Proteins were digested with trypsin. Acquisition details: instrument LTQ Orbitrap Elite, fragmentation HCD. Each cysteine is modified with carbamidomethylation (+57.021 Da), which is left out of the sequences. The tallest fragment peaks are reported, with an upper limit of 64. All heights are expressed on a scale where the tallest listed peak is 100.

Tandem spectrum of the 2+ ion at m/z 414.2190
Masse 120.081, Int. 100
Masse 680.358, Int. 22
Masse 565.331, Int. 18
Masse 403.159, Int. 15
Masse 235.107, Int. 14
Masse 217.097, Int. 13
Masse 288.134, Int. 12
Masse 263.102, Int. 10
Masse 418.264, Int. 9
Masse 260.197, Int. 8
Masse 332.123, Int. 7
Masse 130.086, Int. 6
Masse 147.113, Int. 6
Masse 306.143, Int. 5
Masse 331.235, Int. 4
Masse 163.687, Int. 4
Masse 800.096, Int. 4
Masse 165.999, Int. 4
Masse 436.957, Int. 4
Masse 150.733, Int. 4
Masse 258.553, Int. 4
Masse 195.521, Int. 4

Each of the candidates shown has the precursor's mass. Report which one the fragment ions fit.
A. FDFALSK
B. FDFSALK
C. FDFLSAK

Answer: B, FDFSALK. Matching the b and y ions to the spectrum gives 5 for A, 7 for B and 5 for C.

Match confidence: 99%
Ions assigned:
| m/z | ion |
|---|---|
| 120.081 | F immonium |
| 130.086 | y1-NH3 |
| 147.113 | y1 |
| 235.107 | a2 |
| 260.197 | y2 |
| 263.102 | b2 |
| 288.134 | FSA-H2O internal |
| 306.143 | FSA internal |
| 331.235 | y3 |
| 418.264 | y4 |
| 565.331 | y5 |
| 680.358 | y6 |